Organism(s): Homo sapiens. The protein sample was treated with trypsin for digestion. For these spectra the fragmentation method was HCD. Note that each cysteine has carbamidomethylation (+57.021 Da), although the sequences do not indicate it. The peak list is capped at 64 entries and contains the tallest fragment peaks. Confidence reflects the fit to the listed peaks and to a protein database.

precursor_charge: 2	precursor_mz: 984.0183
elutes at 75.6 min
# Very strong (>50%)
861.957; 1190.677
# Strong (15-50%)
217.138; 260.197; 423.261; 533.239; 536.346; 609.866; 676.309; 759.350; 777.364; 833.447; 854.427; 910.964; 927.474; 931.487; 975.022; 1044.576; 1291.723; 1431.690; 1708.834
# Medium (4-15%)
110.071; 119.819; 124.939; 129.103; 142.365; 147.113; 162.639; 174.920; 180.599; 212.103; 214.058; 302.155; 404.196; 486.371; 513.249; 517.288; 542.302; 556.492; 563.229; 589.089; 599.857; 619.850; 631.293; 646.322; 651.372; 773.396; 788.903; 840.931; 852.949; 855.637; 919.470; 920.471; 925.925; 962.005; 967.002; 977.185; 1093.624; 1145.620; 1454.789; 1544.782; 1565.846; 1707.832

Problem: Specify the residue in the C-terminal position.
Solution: K = lysine.

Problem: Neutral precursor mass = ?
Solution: 1966.022 Da, found by subtracting 1.00728 from the m/z and multiplying the difference by 2.

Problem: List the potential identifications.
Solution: IMGPNYTPGKKEDLYLK [99%]

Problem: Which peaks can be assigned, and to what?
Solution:
- y15 2+, 861.957
- y10, 1190.677
- prec-H2O 2+, 975.022
- b16 2+, 910.964
- y11, 1291.723
- y14 2+, 833.447
- y16 2+, 927.474
- y4, 536.346
- b7, 777.364
- y2, 260.197
- b7-H2O, 759.350
- b15 2+, 854.427
- b13, 1431.690
- y3, 423.261
- a2, 217.138
- b15 13C, 1708.834
- b6, 676.309
- b15, 1707.832
- y12, 1454.789
- PN internal, 212.103
- y1, 147.113
- y5, 651.372
- y1-H2O, 129.103
- y9, 1093.624
- b14, 1544.782
- y15-H2O 2+, 852.949
- b5, 513.249
- b3, 302.155

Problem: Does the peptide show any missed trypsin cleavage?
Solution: 2 found, after K10 and K11.

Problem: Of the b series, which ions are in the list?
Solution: b3, b5, b6, b7, b13, b14, b15 and b16.